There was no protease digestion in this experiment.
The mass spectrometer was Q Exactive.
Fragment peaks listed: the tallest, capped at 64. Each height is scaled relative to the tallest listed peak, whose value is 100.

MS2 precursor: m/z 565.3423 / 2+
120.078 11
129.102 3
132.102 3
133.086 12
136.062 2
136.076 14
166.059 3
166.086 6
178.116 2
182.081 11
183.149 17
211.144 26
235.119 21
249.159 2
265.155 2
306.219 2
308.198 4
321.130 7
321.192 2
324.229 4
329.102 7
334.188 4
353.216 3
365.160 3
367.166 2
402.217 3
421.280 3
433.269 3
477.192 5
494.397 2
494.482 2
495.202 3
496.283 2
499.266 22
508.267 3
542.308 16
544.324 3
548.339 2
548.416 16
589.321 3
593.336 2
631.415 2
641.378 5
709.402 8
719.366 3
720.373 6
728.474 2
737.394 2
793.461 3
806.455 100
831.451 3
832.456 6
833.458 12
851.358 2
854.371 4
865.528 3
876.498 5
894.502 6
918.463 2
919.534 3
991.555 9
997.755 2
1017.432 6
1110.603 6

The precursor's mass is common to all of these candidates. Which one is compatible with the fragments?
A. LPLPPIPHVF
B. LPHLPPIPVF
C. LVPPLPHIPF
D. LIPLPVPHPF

LPLPPIPHVF (A).

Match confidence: 99%
Assigned peaks: y1 (166.09) | a2 (183.15) | b2 (211.14) | internal-PH (235.12) | y2 (265.16) | b3-H2O (306.22) | internal-PLP (308.20) | b3 (324.23) | internal-PHV (334.19) | y3 (402.22) | b4 (421.28) | b8²⁺ (433.27) | y4 (499.27) | internal-PPIPH (542.31) | internal-PIPHV (544.32) | b6 (631.42) | internal-PPIPHV (641.38) | y6 (709.40) | b7 (728.47) | y7 (806.46) | b8 (865.53) | y8 (919.53)